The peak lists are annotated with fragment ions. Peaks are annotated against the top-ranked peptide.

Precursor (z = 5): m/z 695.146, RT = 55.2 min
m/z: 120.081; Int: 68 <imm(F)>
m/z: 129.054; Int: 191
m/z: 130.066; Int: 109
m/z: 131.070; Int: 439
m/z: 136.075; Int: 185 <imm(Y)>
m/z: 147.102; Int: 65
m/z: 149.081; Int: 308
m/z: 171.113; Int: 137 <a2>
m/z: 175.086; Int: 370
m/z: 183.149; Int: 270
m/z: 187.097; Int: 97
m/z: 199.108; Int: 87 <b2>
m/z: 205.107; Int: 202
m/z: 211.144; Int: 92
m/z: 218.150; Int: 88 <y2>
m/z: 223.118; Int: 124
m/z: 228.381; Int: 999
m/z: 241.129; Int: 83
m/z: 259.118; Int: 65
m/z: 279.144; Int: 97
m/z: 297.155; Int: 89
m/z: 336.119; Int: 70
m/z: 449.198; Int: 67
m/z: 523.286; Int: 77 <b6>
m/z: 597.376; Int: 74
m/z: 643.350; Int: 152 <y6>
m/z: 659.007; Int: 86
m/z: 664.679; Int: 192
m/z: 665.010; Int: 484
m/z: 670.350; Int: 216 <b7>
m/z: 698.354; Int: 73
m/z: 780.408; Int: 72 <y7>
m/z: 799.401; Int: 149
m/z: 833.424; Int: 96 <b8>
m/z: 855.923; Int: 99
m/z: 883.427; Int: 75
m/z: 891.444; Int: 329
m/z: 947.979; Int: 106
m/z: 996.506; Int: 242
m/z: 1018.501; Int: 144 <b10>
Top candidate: TPPAGVFYQGWSATPITN[+0.9840]GALGHDIHHPRGDAK isolated at M+2 (more likely than not, 80%)

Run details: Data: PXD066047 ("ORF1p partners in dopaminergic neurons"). Conditions of this sample: material: differentiated dopaminergic neurons. Protein cleavage by trypsin. The peptide ions were fragmented by HCD; the mass spectrometer was Orbitrap Exploris 480.